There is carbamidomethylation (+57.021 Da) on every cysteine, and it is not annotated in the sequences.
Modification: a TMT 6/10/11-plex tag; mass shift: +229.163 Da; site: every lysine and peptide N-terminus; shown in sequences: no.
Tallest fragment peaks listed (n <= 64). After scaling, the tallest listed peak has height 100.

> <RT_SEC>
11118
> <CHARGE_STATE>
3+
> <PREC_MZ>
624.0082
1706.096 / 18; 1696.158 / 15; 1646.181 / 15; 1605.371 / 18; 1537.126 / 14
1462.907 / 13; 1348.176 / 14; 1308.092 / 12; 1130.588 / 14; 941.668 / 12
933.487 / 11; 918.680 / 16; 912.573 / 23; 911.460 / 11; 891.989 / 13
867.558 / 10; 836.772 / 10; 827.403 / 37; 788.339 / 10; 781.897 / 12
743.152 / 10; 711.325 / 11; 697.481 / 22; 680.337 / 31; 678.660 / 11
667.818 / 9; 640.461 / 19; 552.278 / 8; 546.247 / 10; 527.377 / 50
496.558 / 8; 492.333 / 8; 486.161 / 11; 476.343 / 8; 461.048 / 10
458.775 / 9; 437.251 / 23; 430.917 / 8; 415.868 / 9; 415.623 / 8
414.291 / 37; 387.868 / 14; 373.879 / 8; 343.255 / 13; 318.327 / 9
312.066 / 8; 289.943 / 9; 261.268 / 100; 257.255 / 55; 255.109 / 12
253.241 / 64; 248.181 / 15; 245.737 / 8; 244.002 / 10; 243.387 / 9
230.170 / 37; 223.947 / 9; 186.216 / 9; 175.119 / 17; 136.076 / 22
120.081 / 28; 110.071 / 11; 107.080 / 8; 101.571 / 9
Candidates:
- IAIIGQSMFGADVYR | 99%
Molecular formula: C82[13C]4H137N20[15N]O23S; Precursor error: +0.3 ppm; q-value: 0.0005; Organism: Mytilus galloprovincialis; Residues whose order the peaks leave open: Q6-S7, G10-A11, V13-Y14
Fragment annotation: 175.119 y1; 437.251 y3; 552.278 y4; 680.337 y6; 827.403 y7; 343.255 b1; 414.291 b2; 527.377 b3; 640.461 b4; 697.481 b5; 912.573 b7; 120.081 immonium F; 136.076 immonium Y; 230.170 whole tag

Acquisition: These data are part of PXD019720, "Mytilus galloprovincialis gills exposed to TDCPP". Source species: Mytilus galloprovincialis. Sample conditions: run type: fraction series; material: gills; mixed conditions: control, solvent control (acetone) and TDCPP 10 µg/L at 7 and 28 days; extract: high pH reversed-phase peptide fraction; fraction: fraction 8. Digestion of the proteins employed trypsin. Instrument used: LTQ Orbitrap Elite.